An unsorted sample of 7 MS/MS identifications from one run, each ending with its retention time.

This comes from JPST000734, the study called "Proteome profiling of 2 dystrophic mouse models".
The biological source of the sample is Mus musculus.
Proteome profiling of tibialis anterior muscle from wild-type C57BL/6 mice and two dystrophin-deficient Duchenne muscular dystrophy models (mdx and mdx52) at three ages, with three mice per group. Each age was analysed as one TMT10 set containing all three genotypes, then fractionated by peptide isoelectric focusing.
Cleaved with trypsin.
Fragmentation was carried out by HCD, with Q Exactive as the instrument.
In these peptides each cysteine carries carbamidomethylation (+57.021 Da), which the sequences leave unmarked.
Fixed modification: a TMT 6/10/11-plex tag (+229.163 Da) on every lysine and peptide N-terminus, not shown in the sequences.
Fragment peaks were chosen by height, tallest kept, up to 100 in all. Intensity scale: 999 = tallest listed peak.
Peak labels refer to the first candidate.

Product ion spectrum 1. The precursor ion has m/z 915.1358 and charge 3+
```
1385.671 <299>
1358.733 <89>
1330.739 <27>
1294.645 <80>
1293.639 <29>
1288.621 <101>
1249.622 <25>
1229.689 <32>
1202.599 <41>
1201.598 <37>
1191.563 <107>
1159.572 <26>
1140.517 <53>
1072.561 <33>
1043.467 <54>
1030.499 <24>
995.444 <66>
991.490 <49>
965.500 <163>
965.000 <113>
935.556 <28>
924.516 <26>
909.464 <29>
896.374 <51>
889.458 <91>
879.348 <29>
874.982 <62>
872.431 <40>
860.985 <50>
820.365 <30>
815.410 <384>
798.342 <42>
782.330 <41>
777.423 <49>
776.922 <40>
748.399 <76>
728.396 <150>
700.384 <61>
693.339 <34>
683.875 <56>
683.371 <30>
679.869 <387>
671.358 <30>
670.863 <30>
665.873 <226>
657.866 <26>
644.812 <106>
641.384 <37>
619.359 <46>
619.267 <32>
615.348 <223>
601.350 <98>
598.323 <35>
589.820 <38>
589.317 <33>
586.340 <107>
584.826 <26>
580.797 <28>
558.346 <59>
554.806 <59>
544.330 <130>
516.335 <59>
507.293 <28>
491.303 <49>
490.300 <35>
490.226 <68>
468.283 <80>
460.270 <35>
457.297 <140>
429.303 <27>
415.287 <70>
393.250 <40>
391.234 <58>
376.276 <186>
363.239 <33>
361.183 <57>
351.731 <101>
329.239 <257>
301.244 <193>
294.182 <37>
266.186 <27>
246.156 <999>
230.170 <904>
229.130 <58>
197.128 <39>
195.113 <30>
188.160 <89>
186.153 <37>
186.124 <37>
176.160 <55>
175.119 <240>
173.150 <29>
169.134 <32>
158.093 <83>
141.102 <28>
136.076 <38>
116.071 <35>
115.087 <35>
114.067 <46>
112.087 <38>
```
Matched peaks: 175.119 is y1, 246.156 is y2, 361.183 is y3, 490.226 is y4, 619.267 is y5, 782.330 is y6, 896.374 is y7, 995.444 is y8, 1191.563 is y10, 1288.621 is y11, 644.812 is y11++, 1385.671 is y12, 693.339 is y12++, 965.000 is y15++, 329.239 is b1, 457.297 is b2, 586.340 is b3, 700.384 is b4, 815.410 is b5, 872.431 is b6, 1229.689 is b7, 615.348 is b7++, 1358.733 is b8, 679.869 is b8++, 728.396 is b9++, 776.922 is b10++, 874.982 is b12++, 924.516 is b13++, 1249.622 is b18++, 158.093 is y1-NH3, 229.130 is y2-NH3, 879.348 is y7-NH3, 670.863 is b8-H2O++, 671.358 is b8-NH3++, 301.244 is a1, 429.303 is a2, 558.346 is a3, 1330.739 is a8, 909.464 is p-NH3+++, 169.134 is internal PV-CO, 195.113 is internal PP, 197.128 is internal PV, 294.182 is internal PPV, 391.234 is internal PPPV, 393.250 is internal PPVV, 415.287 is internal GK, 490.300 is internal PPPVV, 507.293 is internal PPVVN, 544.330 is internal GKE, 641.384 is internal GKEP, 112.087 is imm. R-NH3, 136.076 is imm. Y, 230.170 is tag ion, 777.423 is b10++ isotope, 965.500 is y15++ isotope
First choice: VQENDGKEPPPVVNYEEDAR 99%
Elution time: 36.9 minutes

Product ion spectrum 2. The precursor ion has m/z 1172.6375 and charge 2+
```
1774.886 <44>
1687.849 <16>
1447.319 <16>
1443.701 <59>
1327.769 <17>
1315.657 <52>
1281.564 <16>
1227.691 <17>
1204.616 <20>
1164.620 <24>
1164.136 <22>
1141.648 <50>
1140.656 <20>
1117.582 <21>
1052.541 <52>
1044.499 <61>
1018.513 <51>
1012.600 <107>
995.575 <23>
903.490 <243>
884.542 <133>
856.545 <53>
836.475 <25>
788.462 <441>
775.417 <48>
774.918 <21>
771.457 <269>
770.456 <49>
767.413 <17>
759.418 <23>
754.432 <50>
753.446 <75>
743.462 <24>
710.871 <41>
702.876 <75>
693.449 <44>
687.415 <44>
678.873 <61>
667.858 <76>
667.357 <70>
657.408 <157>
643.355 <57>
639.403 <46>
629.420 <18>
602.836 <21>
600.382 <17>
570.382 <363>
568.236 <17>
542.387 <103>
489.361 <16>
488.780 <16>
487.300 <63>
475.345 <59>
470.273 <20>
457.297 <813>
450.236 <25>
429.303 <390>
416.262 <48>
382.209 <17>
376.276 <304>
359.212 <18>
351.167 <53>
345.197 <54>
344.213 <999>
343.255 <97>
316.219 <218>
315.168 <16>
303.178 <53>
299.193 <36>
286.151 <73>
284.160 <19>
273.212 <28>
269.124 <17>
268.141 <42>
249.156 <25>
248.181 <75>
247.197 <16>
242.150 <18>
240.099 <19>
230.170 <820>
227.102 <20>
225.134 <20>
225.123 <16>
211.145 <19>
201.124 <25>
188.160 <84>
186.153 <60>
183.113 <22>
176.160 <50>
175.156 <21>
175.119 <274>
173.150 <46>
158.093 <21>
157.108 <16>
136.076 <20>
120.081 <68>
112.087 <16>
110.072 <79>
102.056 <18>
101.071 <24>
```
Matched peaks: 175.119 is y1, 303.178 is y2, 416.262 is y3, 487.300 is y4, 600.382 is y5, 687.415 is y6, 788.462 is y7, 903.490 is y8, 1018.513 is y9, 1117.582 is y10, 1204.616 is y11, 1687.849 is y15, 1774.886 is y16, 344.213 is b1, 457.297 is b2, 570.382 is b3, 657.408 is b4, 771.457 is b5, 884.542 is b6, 1012.600 is b7, 1140.656 is b8, 1227.691 is b9, 157.108 is y1-H2O, 158.093 is y1-NH3, 286.151 is y2-NH3, 470.273 is y4-NH3, 770.456 is y7-H2O, 1315.657 is y12-NH3, 1443.701 is y13-NH3, 639.403 is b4-H2O, 753.446 is b5-H2O, 754.432 is b5-NH3, 995.575 is b7-NH3, 316.219 is a1, 429.303 is a2, 542.387 is a3, 629.420 is a4, 743.462 is a5, 856.545 is a6, 183.113 is internal IS-H2O, 201.124 is internal IS, 242.150 is internal LQ, 315.168 is internal ISN, 101.071 is imm. Q, 112.087 is imm. R-NH3, 230.170 is tag ion
First choice: NLISNLQQSVDDTSLAIQR 99%
Elution time: 56.5 minutes

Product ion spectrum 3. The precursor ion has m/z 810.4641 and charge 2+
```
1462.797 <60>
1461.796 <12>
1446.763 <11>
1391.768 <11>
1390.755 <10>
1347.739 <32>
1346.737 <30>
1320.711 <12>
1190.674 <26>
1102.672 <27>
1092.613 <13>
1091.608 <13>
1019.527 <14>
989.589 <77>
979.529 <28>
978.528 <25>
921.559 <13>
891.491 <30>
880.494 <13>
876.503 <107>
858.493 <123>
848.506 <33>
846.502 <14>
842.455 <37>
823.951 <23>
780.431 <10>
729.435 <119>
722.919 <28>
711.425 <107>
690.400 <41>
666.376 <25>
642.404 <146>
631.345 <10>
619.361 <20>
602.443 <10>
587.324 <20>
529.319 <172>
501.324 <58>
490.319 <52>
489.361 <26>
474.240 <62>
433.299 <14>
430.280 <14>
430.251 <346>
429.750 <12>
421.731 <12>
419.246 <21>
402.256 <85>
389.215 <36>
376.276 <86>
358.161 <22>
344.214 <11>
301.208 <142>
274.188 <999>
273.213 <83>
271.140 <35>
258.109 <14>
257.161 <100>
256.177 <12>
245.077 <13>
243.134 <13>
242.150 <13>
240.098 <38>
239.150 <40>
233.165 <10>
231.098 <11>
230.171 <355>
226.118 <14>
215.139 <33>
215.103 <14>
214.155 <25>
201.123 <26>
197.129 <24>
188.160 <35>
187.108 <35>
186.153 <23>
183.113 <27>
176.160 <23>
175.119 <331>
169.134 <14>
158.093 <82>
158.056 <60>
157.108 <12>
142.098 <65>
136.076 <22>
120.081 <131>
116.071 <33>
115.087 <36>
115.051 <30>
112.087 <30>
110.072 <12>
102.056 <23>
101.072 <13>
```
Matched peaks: 175.119 is y1, 274.188 is y2, 389.215 is y3, 631.345 is y5, 891.491 is y7, 978.528 is y8, 1091.608 is y9, 1190.674 is y10, 301.208 is b1, 430.251 is b2, 529.319 is b3, 642.404 is b4, 729.435 is b5, 876.503 is b6, 989.589 is b7, 1102.672 is b8, 1346.737 is b10, 157.108 is y1-H2O, 158.093 is y1-NH3, 256.177 is y2-H2O, 257.161 is y2-NH3, 711.425 is b5-H2O, 858.493 is b6-H2O, 273.213 is a1, 402.256 is a2, 501.324 is a3, 848.506 is a6, 183.113 is internal LS-H2O, 187.108 is internal DV-CO, 201.123 is internal LS, 215.103 is internal DV, 215.139 is internal LE-CO, 243.134 is internal LE, 245.077 is internal ED, 358.161 is internal LED, 102.056 is imm. E, 112.087 is imm. R-NH3, 120.081 is imm. F, 230.171 is tag ion, 979.529 is y8 isotope, 1092.613 is y9 isotope, 1347.739 is b10 isotope
First choice: AEVLSFILEDVR 99%
Elution time: 60.4 minutes

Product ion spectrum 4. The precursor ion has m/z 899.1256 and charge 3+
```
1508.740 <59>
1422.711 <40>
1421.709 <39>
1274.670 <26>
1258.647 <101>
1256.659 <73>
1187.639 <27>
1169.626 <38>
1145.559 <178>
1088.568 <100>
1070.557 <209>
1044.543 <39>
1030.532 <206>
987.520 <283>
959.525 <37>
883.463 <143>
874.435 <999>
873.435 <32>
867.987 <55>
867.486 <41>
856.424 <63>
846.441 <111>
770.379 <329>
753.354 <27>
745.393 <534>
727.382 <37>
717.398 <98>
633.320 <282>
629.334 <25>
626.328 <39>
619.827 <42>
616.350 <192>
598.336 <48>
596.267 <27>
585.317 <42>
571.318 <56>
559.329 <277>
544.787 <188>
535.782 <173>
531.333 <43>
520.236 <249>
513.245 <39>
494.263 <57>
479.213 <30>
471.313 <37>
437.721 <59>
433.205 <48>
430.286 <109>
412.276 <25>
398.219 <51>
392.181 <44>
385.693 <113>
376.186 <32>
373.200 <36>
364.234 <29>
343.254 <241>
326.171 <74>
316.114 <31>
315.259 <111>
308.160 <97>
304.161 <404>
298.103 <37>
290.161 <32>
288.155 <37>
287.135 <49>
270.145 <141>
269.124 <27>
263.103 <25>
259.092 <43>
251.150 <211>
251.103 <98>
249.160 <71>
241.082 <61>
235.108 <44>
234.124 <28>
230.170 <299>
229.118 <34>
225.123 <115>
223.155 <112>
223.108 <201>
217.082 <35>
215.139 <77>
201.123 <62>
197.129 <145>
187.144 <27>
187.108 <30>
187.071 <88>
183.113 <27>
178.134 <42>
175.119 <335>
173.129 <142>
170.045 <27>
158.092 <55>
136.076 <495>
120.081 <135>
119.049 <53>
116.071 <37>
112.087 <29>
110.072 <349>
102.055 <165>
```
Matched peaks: 175.119 is y1, 304.161 is y2, 433.205 is y3, 520.236 is y4, 633.320 is y5, 770.379 is y6, 385.693 is y6++, 883.463 is y7, 1030.532 is y8, 1145.559 is y9, 1258.647 is y10, 1421.709 is y11, 1508.740 is y12, 343.254 is b1, 430.286 is b2, 559.329 is b3, 616.350 is b4, 745.393 is b5, 874.435 is b6, 987.520 is b7, 1088.568 is b8, 1187.639 is b9, 1274.670 is b10, 158.092 is y1-NH3, 287.135 is y2-NH3, 308.160 is y5-H2O++, 753.354 is y6-NH3, 412.276 is b2-H2O, 598.336 is b4-H2O, 727.382 is b5-H2O, 856.424 is b6-H2O, 1070.557 is b8-H2O, 1169.626 is b9-H2O, 1256.659 is b10-H2O, 315.259 is a1, 531.333 is a3, 717.398 is a5, 846.441 is a6, 959.525 is a7, 173.129 is internal TV-CO, 183.113 is internal TV-H2O, 187.071 is internal EG, 187.108 is internal VS, 187.144 is internal LT-CO, 197.129 is internal LT-H2O, 201.123 is internal TV, 215.139 is internal LT, 217.082 is internal SE, 223.108 is internal SY-CO, 223.155 is internal LH-CO, 229.118 is internal ID, 235.108 is internal DF-CO, 241.082 is internal EE-H2O, 251.103 is internal SY, 251.150 is internal LH, 259.092 is internal EE, 263.103 is internal DF, 270.145 is internal TVS-H2O, 288.155 is internal TVS, 298.103 is internal EGE-H2O, 316.114 is internal EGE, 364.234 is internal LHL, 376.186 is internal IDF, 392.181 is internal YID, 398.219 is internal FLH, 479.213 is internal SYID, 513.245 is internal DFLH, 102.055 is imm. E, 110.072 is imm. H, 112.087 is imm. R-NH3, 120.081 is imm. F, 136.076 is imm. Y, 230.170 is tag ion, 1422.711 is y11 isotope
First choice: ISEGEELTVSYIDFLHLSEER 99%
Elution time: 58.5 minutes

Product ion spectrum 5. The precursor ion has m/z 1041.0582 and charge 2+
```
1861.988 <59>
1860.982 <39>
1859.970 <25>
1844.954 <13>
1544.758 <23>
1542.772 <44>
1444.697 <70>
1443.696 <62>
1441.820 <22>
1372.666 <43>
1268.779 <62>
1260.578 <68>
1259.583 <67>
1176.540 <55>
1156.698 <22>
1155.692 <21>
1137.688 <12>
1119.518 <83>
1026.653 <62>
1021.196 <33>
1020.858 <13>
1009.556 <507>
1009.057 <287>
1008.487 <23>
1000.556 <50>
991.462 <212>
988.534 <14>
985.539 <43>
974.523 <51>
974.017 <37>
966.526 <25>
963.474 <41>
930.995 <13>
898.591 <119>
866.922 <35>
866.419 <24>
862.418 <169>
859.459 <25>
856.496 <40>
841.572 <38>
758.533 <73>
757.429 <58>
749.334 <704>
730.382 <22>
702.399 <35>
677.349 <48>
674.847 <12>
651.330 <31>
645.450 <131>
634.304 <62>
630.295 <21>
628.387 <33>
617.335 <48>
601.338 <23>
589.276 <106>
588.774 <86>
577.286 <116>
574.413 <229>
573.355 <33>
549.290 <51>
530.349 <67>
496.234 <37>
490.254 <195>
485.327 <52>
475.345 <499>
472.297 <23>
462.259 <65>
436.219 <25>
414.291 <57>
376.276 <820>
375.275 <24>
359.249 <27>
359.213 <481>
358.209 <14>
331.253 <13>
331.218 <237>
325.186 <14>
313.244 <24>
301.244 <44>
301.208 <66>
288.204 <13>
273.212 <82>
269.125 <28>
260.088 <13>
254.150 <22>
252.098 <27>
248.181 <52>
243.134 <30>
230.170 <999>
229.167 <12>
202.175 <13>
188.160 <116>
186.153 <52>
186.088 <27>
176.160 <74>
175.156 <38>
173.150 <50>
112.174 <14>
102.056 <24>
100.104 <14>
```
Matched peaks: 376.276 is y1, 475.345 is y2, 574.413 is y3, 645.450 is y4, 758.533 is y5, 359.213 is b1, 490.254 is b2, 577.286 is b3, 634.304 is b4, 749.334 is b5, 862.418 is b6, 991.462 is b7, 1119.518 is b8, 1176.540 is b9, 359.249 is y1-NH3, 841.572 is y6-CH4SO, 898.591 is y7-CH4SO, 1026.653 is y8-CH4SO, 1155.692 is y9-CH4SO, 1268.779 is y10-CH4SO, 1259.583 is b10-CH4SO, 1372.666 is b11-CH4SO, 1443.696 is b12-CH4SO, 1542.772 is b13-CH4SO, 331.218 is a1, 462.259 is a2, 549.290 is a3, 1009.057 is p-CH4SO++, 186.088 is internal QG, 243.134 is internal LE, 260.088 is internal SGD, 102.056 is imm. E, 230.170 is tag ion, 1009.556 is p-CH4SO++ isotope, 1156.698 is y9-CH4SO isotope, 1260.578 is b10-CH4SO isotope, 1444.697 is b12-CH4SO isotope
First choice: EMSGDLEQGM(ox)LAVVK 99%
Elution time: 47.4 minutes

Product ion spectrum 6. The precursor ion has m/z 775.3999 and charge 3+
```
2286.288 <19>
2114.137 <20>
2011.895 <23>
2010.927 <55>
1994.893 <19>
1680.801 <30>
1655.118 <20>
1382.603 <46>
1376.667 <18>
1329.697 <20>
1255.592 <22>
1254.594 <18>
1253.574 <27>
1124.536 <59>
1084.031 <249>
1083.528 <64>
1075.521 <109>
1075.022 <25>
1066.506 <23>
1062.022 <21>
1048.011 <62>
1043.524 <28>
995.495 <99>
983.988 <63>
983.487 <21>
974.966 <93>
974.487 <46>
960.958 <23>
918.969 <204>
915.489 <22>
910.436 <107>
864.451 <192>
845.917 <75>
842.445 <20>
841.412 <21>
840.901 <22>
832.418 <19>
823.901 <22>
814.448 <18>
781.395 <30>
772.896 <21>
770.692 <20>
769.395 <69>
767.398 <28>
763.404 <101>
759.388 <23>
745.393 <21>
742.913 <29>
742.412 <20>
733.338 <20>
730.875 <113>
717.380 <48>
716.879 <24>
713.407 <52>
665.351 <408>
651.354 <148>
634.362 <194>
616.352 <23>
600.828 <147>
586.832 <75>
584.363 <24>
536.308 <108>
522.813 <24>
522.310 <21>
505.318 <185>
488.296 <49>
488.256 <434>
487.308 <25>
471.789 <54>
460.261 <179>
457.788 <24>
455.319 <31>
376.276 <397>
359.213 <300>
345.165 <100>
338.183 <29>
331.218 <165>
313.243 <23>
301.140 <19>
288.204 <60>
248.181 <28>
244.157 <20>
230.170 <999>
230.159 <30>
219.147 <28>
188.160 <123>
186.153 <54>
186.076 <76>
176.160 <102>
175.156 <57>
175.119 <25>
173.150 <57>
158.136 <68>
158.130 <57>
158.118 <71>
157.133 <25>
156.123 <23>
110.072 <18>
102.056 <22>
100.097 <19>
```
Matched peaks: 376.276 is y1, 505.318 is y2, 634.362 is y3, 763.404 is y4, 864.451 is y5, 995.495 is y6, 1124.536 is y7, 1253.574 is y8, 918.969 is y11++, 983.487 is y12++, 359.213 is b1, 488.256 is b2, 471.789 is b4++, 536.308 is b5++, 600.828 is b6++, 1329.697 is b7, 665.351 is b7++, 730.875 is b8++, 781.395 is b9++, 845.917 is b10++, 910.436 is b11++, 974.966 is b12++, 487.308 is y2-H2O, 488.296 is y2-NH3, 244.157 is y2-H2O++, 616.352 is y3-H2O, 745.393 is y4-H2O, 974.487 is y12-H2O++, 331.218 is a1, 460.261 is a2, 769.395 is p-H2O+++, 455.319 is internal PK, 584.363 is internal EPK, 713.407 is internal EPKE, 842.445 is internal PKEEE, 102.056 is imm. E, 230.170 is tag ion
First choice: EEPKEEEMTEEEK 99%
Elution time: 29.1 minutes

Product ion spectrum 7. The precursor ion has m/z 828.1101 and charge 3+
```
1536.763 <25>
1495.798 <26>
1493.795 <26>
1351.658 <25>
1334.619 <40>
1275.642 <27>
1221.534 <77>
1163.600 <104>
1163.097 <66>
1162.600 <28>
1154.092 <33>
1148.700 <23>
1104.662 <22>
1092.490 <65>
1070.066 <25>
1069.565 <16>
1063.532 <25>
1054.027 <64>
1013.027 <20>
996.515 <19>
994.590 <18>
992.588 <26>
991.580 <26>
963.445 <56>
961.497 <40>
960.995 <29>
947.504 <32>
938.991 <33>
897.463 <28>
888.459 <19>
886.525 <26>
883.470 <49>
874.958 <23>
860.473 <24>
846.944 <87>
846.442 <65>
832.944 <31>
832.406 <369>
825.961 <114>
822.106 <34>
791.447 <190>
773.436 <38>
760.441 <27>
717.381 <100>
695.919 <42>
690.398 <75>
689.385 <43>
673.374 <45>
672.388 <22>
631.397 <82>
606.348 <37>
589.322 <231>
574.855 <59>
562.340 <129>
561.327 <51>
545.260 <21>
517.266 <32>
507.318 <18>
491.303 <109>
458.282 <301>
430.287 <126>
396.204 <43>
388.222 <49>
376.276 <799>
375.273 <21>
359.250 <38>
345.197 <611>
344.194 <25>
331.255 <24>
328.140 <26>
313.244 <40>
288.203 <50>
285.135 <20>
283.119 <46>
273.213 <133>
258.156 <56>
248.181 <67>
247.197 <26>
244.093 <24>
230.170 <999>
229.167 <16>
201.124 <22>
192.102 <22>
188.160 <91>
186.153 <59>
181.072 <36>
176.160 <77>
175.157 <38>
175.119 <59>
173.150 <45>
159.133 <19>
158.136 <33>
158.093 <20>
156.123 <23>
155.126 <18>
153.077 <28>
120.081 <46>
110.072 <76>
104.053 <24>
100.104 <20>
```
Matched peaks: 376.276 is y1, 491.303 is y2, 562.340 is y3, 690.398 is y4, 791.447 is y5, 1148.700 is y6, 574.855 is y6++, 631.397 is y7++, 695.919 is y8++, 760.441 is y9++, 825.961 is y10++, 883.470 is y11++, 947.504 is y12++, 1013.027 is y13++, 1069.565 is y14++, 345.197 is b1, 458.282 is b2, 589.322 is b3, 717.381 is b4, 832.406 is b5, 963.445 is b6, 1092.490 is b7, 1221.534 is b8, 1334.619 is b9, 846.442 is b10++, 960.995 is b12++, 996.515 is b13++, 1054.027 is b14++, 359.250 is y1-NH3, 672.388 is y4-H2O, 673.374 is y4-NH3, 773.436 is y5-H2O, 874.958 is y11-NH3++, 938.991 is y12-NH3++, 888.459 is b11-NH3++, 430.287 is a2, 561.327 is a3, 689.385 is a4, 822.106 is p-H2O+++, 244.093 is internal QD, 104.053 is imm. M, 230.170 is tag ion, 846.944 is b10++ isotope, 961.497 is b12++ isotope, 1070.066 is y14++ isotope
First choice: DLMQDMEELKTQADK 99%
Elution time: 54.5 minutes